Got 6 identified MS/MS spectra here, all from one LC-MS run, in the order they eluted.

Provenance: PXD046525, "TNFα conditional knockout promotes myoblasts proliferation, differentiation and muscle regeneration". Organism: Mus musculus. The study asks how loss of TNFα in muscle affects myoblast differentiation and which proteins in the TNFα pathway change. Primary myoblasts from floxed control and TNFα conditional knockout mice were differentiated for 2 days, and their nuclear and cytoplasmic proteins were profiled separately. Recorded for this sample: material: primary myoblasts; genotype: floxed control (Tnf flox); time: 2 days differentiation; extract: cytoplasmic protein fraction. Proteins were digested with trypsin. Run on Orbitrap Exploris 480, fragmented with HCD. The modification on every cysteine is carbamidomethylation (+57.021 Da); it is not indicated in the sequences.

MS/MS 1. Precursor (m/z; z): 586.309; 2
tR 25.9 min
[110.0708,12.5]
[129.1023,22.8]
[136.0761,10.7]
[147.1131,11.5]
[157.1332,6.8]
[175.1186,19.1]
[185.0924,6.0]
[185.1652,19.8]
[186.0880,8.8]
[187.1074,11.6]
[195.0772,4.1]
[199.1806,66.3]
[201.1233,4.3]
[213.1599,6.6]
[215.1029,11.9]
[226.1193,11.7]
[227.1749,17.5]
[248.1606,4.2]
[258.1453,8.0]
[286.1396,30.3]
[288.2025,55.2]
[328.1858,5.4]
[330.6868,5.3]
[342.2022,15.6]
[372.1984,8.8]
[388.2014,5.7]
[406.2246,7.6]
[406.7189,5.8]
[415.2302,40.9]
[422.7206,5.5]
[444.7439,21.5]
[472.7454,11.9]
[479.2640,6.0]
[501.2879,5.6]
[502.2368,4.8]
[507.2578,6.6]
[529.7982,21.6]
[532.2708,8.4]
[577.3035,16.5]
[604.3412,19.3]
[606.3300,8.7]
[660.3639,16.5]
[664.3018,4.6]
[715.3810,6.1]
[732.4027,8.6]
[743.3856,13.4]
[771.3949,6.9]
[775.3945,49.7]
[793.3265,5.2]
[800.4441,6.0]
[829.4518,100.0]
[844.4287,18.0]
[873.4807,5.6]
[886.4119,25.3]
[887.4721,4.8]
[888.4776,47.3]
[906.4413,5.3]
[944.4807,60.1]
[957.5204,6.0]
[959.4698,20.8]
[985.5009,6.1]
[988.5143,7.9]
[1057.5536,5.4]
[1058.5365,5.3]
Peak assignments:
  110.07 H immonium
  129.10 y1-H2O
  147.11 y1
  187.11 a2
  215.10 b2
  248.16 y2
  328.19 b3
  372.20 y6++
  422.72 y7++
  479.26 y8++
  507.26 y4
  577.30 precursor-H2O++
  606.33 y5
  743.39 y6
  844.43 y7
  906.44 b8-H2O
  957.52 y8
Peptide: DVITHVVCTK (90%)
Another precursor seems to contribute: LIDPQTQVTR/2 at m/z 585.83, with y1 175.12, b2 227.17, b3 342.20, y5 604.34, y6 732.40, y7 829.45, y8 944.48

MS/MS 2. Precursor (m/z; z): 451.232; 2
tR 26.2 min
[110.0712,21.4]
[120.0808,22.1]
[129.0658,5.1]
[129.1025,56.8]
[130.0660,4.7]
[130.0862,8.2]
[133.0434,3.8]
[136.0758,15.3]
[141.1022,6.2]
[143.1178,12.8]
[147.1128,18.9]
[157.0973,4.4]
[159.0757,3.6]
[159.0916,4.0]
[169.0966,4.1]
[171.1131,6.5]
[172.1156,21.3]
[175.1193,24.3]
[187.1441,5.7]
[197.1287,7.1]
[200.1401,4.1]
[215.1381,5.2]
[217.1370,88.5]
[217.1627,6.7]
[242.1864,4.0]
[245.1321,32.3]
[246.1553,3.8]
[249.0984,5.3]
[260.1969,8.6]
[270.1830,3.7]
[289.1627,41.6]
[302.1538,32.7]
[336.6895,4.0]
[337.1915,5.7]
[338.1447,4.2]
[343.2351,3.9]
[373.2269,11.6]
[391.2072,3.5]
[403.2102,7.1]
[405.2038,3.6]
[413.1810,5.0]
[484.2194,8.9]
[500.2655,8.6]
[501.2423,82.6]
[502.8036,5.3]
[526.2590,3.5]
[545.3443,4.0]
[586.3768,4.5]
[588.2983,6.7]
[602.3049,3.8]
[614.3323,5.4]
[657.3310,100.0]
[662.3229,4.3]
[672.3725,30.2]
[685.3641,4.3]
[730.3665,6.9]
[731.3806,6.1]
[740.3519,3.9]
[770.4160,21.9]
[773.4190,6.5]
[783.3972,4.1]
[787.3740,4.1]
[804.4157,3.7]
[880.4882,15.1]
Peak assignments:
  129.10 int GV-CO
  143.12 int LG-CO
  157.10 int GV
  171.11 int LG
  175.12 y1
  197.13 int VP
  217.14 a2
  245.13 b2
  270.18 int LGV
  289.16 y2
  302.15 b3
  484.22 y4-NH3
  501.24 y4
  657.33 y6
  770.42 y7
Peptide: MLGVPDNR (99%)

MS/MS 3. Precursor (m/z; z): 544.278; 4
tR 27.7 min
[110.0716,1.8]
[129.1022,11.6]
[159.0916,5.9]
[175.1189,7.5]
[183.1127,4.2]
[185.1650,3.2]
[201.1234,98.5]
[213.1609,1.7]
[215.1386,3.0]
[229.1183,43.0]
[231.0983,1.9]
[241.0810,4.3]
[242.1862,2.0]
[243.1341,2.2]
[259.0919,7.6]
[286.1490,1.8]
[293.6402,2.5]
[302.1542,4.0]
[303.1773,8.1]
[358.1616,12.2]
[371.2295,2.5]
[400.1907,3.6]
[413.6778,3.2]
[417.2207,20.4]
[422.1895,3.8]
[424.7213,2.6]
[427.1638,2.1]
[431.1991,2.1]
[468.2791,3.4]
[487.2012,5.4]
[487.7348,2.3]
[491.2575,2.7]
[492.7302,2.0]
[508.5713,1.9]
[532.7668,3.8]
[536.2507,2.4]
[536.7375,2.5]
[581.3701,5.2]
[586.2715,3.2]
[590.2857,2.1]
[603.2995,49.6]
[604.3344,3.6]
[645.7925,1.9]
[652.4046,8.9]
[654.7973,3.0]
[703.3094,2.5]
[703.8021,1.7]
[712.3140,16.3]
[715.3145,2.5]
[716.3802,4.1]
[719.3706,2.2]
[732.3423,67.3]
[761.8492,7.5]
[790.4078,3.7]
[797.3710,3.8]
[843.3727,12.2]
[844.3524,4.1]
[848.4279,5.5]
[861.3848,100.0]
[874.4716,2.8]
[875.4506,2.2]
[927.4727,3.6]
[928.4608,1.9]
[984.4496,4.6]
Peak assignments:
  110.07 H immonium
  175.12 y1
  242.19 b2
  371.23 b3
  468.28 b4
  491.26 y4
  532.77 y9++
  581.37 b5
  590.29 y10++
  604.33 y5
  645.79 y11-H2O++
  652.40 b6
  654.80 y11++
  703.31 y12-H2O++
  703.80 y12-NH3++
  712.31 y12++
  719.37 y6
  761.85 y13++
  790.41 y7
  797.37 y14++
  927.47 y8
Peptide: KLEPLAVDEDHHADLTQSR (90%)
Another precursor seems to contribute: DLEEWNQR/2 at m/z 545.25, with b2 229.12, y2 303.18, b3 358.16, y3 417.22, b4 487.20, y4 603.30, y5 732.34, y6 861.38

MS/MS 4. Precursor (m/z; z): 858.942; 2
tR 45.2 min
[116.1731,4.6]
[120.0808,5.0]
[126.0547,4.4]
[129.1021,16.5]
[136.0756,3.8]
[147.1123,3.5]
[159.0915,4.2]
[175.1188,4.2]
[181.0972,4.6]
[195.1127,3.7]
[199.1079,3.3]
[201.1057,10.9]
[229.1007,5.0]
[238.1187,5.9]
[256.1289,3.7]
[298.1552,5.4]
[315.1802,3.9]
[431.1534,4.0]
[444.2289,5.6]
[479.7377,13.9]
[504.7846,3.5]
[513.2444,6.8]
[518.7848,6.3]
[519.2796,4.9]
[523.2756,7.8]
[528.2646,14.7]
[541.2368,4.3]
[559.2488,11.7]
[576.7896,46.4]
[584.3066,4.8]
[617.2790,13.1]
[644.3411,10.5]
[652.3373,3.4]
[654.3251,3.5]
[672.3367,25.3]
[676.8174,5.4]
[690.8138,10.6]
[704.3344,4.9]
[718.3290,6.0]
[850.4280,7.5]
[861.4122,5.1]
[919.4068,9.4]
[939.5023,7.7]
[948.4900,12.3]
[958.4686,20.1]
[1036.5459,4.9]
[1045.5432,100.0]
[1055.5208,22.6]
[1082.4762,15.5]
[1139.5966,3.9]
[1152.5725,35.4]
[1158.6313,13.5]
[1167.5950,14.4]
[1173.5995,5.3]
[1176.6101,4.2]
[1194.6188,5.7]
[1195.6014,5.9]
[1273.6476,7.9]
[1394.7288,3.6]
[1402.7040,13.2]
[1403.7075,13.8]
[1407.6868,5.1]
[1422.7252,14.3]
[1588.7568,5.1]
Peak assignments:
  136.08 Y immonium
  159.09 W immonium
  175.12 y1
  298.16 b2-NH3
  315.18 b2
  431.15 int WED
  444.23 b3
  523.28 y9++
  541.24 b4-H2O
  559.25 b4
  644.34 a5
  652.34 y5
  654.33 b5-H2O
  672.34 b5
  850.43 precursor-NH3++
  948.49 y8
  1045.54 y9
  1158.63 y10
  1273.65 y11
  1402.70 y12
  1403.71 y12 iso1
  1588.76 y13
Peptide: KWEDLPPQAQSYVR (99%)
Another precursor seems to contribute: MPPAPSHPVGPVPSAPPPPEQMQTK/3 at m/z 858.77, with y1 147.11, b2 229.10, b7 718.33, y7 861.41, y8 958.47, y9 1055.52, y10 1152.57, b12 1167.60, y13 1407.69, b15 1422.73

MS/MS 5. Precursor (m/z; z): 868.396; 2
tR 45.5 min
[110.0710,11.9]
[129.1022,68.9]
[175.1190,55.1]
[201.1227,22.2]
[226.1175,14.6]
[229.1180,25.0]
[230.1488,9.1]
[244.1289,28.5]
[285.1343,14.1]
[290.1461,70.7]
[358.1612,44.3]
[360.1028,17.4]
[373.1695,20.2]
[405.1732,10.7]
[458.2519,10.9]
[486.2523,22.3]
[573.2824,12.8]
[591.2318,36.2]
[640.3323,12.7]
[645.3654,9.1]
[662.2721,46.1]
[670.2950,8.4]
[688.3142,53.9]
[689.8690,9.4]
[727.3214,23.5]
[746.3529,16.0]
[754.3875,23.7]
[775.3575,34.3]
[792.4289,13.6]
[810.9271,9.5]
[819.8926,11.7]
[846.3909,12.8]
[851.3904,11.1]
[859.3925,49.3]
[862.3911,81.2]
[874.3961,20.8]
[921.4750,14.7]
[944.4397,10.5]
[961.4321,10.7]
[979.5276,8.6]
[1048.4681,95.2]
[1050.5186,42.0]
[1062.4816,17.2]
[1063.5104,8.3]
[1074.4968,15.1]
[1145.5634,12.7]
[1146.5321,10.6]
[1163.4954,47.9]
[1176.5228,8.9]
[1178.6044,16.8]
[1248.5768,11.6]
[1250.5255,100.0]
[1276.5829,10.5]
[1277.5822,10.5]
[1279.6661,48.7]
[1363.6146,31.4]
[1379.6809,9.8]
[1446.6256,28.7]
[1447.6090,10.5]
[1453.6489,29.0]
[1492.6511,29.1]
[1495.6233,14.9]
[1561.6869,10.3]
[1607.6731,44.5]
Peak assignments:
  175.12 y1
  201.12 int LS
  226.12 b2-H2O
  244.13 b2
  290.15 y2
  358.16 int DEL
  360.10 int EDD
  373.17 b3
  405.17 y3
  486.25 b4
  573.28 b5
  591.23 y5
  662.27 y6
  670.30 b6-H2O
  688.31 b6
  775.36 y7
  859.39 precursor-H2O++
  862.39 y8
  874.40 b7
  961.43 b8
  1048.47 y9
  1074.50 b9
  1145.56 b10
  1163.50 y10
  1250.53 y11
  1363.61 y12
  1446.63 b13
  1492.65 y13
  1561.69 b14
  1607.67 y14
Peptide: KDELSDWSLAGEDDR (99%)

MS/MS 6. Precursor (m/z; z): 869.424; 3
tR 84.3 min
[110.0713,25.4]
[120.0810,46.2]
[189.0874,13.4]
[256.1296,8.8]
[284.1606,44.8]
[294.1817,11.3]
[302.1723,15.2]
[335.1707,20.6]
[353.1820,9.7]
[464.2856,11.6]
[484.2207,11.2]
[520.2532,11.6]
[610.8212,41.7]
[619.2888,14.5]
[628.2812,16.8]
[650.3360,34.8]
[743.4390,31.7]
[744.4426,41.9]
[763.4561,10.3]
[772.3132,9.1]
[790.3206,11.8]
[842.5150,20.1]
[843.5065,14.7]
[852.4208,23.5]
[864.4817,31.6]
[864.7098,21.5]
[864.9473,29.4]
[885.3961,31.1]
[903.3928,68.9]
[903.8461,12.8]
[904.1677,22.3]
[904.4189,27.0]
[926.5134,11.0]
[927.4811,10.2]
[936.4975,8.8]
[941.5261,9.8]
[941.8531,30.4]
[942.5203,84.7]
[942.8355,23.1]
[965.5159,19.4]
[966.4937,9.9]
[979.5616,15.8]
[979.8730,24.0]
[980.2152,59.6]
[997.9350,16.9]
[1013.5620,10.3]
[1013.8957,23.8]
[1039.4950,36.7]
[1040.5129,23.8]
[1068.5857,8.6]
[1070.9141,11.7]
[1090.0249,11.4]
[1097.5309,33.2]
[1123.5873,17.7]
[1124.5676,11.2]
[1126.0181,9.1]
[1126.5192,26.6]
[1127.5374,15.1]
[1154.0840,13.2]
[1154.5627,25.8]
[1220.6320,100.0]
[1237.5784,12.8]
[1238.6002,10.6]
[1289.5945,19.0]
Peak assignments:
  110.07 H immonium
  120.08 F immonium
  256.13 int PGT
  294.18 y2
  353.18 int PPGT
  464.29 y4
  484.22 int PPGTM
  610.82 y11++
  619.29 b11-H2O++
  628.28 b11++
  763.46 y6
  772.31 b6-H2O
  790.32 b6
  852.42 y16++
  885.40 b7-H2O
  903.39 b7
  965.52 y8
  1123.59 y10
  1220.63 y11
  1237.58 b11-H2O
Peptide: VECHYTLPPGTMPSASDWIGIFK (90%)